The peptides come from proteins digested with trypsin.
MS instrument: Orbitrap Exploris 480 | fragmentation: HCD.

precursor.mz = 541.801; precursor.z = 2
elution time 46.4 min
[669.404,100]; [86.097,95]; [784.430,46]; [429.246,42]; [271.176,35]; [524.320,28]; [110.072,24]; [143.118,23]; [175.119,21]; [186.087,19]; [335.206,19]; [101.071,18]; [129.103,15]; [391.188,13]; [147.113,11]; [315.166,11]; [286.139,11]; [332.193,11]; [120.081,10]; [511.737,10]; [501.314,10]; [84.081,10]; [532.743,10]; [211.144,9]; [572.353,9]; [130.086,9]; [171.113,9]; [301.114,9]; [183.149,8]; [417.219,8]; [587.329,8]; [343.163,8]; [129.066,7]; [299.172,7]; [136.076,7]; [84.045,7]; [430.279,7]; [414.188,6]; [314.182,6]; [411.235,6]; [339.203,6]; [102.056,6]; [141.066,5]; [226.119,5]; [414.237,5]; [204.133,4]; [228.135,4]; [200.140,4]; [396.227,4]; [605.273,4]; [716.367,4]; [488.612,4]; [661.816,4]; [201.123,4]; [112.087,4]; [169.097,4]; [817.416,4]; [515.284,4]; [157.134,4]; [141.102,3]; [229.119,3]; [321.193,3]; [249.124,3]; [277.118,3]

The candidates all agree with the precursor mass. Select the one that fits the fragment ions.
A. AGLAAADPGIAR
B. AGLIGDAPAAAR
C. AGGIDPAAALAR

AGGIDPAAALAR (C).

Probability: 99%
Identified fragments:
  669.404 y(7)
  86.097 immonium L/I
  784.430 y(8)
  271.176 a(4)
  143.118 int GI-CO
  175.119 y(1)
  186.087 b(3)
  335.206 y(7)++
  101.071 a(2)
  286.139 int GID
  501.314 y(5)
  572.353 y(6)
  171.113 int GI
  343.163 int GGID
  129.066 b(2)
  299.172 b(4)
  430.279 y(4)
  228.135 int GGI
  201.123 int ID-CO
  112.087 immonium R-NH3
  169.097 int PA
  141.102 int PA-CO
  229.119 int ID